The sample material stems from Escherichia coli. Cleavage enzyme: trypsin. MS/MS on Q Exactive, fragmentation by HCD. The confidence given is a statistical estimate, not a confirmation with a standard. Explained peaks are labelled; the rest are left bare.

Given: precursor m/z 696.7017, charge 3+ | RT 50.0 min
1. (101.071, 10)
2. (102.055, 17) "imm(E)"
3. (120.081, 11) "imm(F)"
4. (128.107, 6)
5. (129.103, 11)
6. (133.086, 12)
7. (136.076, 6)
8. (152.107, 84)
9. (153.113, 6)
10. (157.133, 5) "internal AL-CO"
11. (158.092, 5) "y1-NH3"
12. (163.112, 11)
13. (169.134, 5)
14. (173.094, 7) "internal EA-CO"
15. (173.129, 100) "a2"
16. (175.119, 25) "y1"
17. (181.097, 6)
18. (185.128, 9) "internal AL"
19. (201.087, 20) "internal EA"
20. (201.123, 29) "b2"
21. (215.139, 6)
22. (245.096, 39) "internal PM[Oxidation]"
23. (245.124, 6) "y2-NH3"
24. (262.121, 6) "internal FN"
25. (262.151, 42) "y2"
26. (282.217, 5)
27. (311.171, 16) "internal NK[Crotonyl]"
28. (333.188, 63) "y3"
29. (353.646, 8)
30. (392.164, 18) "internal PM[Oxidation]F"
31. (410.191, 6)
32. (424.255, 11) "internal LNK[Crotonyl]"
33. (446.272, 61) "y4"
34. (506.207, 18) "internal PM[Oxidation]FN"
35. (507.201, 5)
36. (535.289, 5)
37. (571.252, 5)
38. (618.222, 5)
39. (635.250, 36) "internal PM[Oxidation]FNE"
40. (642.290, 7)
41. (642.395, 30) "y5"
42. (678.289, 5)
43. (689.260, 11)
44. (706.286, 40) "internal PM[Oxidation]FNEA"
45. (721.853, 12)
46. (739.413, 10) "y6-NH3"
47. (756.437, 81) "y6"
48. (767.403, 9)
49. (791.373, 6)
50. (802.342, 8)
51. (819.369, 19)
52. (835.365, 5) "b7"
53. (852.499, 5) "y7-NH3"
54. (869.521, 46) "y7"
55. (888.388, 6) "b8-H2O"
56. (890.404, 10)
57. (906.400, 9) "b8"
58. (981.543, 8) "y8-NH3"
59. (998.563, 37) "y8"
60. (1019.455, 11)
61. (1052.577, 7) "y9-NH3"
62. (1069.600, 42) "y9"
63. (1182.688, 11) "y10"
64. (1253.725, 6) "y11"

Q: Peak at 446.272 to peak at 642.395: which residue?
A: The distance between the peaks is 196.123, which fits the residue mass of lysine (K) with crotonylation, 196.121.

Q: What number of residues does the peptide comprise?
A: Peptide length = 18 residues.

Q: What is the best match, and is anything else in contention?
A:
* TVPM[Oxidation]FNEALAELNK[Crotonyl]IASR 0.99

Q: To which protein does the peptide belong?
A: Small ribosomal subunit protein uS2 (rpsB, P0A7V2), residues 46 to 63.

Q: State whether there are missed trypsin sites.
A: No missed cleavages.

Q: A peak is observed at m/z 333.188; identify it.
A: The annotation at m/z 333.188 is y3, which stands for the last 3 residues (ASR), charge 1+.

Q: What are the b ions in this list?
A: b2, b7 and b8.